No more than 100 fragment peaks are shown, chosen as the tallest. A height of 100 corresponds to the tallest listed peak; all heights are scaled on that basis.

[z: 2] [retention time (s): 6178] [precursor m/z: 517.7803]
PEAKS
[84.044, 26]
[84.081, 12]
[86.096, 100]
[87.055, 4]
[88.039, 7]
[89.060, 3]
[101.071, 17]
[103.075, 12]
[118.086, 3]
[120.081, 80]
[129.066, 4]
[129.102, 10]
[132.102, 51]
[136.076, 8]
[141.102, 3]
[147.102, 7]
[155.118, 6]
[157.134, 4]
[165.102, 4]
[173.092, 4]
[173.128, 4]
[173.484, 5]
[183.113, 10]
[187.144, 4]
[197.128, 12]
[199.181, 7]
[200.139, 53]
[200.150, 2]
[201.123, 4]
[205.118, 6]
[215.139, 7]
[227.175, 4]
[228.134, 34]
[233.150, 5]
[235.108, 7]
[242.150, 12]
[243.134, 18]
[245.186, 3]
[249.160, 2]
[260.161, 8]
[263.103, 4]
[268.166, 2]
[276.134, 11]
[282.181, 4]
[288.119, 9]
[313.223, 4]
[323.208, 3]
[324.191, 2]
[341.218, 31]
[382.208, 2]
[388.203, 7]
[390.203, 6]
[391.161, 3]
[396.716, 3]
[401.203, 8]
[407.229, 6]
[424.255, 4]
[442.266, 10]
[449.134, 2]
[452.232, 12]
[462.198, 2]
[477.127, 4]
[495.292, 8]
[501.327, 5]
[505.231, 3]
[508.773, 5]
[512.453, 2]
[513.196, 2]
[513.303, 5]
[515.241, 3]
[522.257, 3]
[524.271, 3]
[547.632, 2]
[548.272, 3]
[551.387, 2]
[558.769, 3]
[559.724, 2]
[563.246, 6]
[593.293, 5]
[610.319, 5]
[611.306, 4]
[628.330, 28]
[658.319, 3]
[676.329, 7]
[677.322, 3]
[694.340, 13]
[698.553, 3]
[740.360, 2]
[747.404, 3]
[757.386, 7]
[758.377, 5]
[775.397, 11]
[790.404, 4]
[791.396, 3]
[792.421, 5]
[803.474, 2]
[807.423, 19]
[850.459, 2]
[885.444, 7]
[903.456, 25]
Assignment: NLLTADFQL 0.99
Modifications: none
Formula: C47H75N11O15
Calculated monoisotopic mass: 1033.5444 Da
Precursor mass error: +1.6 ppm
Explained intensity: 78%
Bonds covered: 7 of 8
Protein match: Protein polybromo-1 (PBRM1, Q86U86)
Residues: 110-118
Precursor neutral mass: 1033.546 Da
Fragment annotation:
ion	m/z
y1	132.102
y2	260.161
y3	407.229
y4	522.257
y5	593.293
y6	694.340
y7	807.423
b2	228.134
b3	341.218
b4	442.266
b5	513.303
b6	628.330
b7	775.397
b8	903.456
y2-H2O	242.150
y2-NH3	243.134
y3-NH3	390.203
y4-NH3	505.231
y6-H2O	676.329
y7-NH3	790.404
b3-H2O	323.208
b3-NH3	324.191
b4-H2O	424.255
b5-H2O	495.292
b6-H2O	610.319
b6-NH3	611.306
b7-H2O	757.386
b7-NH3	758.377
b8-H2O	885.444
a1	87.055
a2	200.139
a3	313.223
a7	747.404
prec-H2O²⁺	508.773
internal TA	173.092
internal LT-CO	187.144
internal LT-H2O	197.128
internal LL-CO	199.181
internal LT	215.139
internal LL	227.175
internal DF-CO	235.108
internal DF	263.103
internal FQ	276.134
internal TAD	288.119
internal DFQ	391.161
internal LTAD	401.203
internal ADFQ	462.198
imm(Q-NH3)	84.044
imm(L/I)	86.096
imm(D)	88.039
imm(Q)	101.071
imm(F)	120.081

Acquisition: Sample from Homo sapiens. Sample details: run type: fraction series; strain: SK-N-MC expressing HLA-A*02:01; material: cells; health: Ewing sarcoma; treatment: interferon gamma; dose: 100 IU/mL; time: 24 h; extract: HLA class I peptides (bb7.2 immunoprecipitation); fraction: 6. The workflow contained no protease digestion step. Which instrument and fragmentation? Orbitrap Fusion and HCD.